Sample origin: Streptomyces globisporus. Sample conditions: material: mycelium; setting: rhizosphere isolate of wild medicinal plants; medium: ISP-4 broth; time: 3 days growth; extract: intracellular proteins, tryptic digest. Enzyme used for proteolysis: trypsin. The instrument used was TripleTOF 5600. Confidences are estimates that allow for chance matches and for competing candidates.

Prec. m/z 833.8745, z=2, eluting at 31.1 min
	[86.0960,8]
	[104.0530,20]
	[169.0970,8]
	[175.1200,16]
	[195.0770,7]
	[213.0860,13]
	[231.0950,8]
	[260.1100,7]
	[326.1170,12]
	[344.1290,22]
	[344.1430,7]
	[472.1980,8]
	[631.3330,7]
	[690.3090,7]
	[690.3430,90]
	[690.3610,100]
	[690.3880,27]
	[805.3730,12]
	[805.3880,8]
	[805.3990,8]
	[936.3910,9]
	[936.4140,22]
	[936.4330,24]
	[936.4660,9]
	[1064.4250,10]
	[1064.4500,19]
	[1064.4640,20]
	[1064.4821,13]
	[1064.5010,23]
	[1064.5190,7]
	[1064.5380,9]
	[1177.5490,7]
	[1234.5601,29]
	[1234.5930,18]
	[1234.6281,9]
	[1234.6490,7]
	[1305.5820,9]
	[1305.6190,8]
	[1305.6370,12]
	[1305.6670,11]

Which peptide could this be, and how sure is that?
ETMAGLQMDPAFAER (99%)

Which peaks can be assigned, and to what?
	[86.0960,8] imm L/I
	[104.0530,20] imm M
	[169.0970,8] unknown
	[175.1200,16] y1
	[195.0770,7] unknown
	[213.0860,13] b2-H2O
	[231.0950,8] b2
	[260.1100,7] unknown
	[326.1170,12] unknown
	[344.1290,22] b3-H2O
	[344.1430,7] unknown
	[472.1980,8] unknown
	[631.3330,7] unknown
	[690.3090,7] unknown
	[690.3430,90] unknown
	[690.3610,100] y6
	[690.3880,27] unknown
	[805.3730,12] unknown
	[805.3880,8] y7
	[805.3990,8] unknown
	[936.3910,9] unknown
	[936.4140,22] unknown
	[936.4330,24] y8
	[936.4660,9] unknown
	[1064.4250,10] unknown
	[1064.4500,19] unknown
	[1064.4640,20] unknown
	[1064.4821,13] y9
	[1064.5010,23] unknown
	[1064.5190,7] unknown
	[1064.5380,9] unknown
	[1177.5490,7] y10
	[1234.5601,29] unknown
	[1234.5930,18] y11
	[1234.6281,9] unknown
	[1234.6490,7] unknown
	[1305.5820,9] unknown
	[1305.6190,8] y12
	[1305.6370,12] unknown
	[1305.6670,11] unknown